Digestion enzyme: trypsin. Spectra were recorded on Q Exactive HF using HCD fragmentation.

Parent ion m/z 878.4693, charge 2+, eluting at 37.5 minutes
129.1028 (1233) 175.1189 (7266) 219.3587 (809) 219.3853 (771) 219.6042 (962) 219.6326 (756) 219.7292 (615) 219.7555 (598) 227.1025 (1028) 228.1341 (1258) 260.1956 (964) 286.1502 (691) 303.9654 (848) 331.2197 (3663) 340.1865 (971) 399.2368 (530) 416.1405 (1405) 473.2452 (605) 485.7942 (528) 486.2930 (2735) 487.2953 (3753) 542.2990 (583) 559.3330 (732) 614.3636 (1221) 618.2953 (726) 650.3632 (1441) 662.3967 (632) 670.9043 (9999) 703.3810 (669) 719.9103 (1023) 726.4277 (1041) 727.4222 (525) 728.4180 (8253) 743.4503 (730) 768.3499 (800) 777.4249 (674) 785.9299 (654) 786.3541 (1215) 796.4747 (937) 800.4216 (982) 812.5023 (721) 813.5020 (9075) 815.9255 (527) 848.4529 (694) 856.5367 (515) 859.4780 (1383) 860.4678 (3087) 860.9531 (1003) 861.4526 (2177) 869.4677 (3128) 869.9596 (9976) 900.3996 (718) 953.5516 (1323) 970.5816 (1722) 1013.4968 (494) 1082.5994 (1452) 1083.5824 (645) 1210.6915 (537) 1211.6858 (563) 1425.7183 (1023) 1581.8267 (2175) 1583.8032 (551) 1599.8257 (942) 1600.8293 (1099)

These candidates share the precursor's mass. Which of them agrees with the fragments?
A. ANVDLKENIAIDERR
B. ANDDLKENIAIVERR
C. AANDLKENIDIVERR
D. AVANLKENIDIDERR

(B)

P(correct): 99%
What each peak is:
175.1189 y1
228.1341 internal-NI
286.1502 internal-ER
331.2197 y2
416.1405 b4
485.7942 y8 2+
542.2990 y4-NH3
559.3330 y4
614.3636 y10 2+
662.3967 y11-NH3 2+
670.9043 y11 2+
719.9103 y12-NH3 2+
726.4277 y6-NH3
728.4180 y12 2+
743.4503 y6
768.3499 b7-H2O
777.4249 y13-NH3 2+
785.9299 y13 2+
786.3541 b7
856.5367 y7
869.4677 prec-H2O 2+
869.9596 prec-NH3 2+
900.3996 b8
953.5516 y8-NH3
970.5816 y8
1013.4968 b9
1082.5994 y9-NH3
1210.6915 y10-NH3
1211.6858 y10-NH3 M+1
1425.7183 b13
1581.8267 b14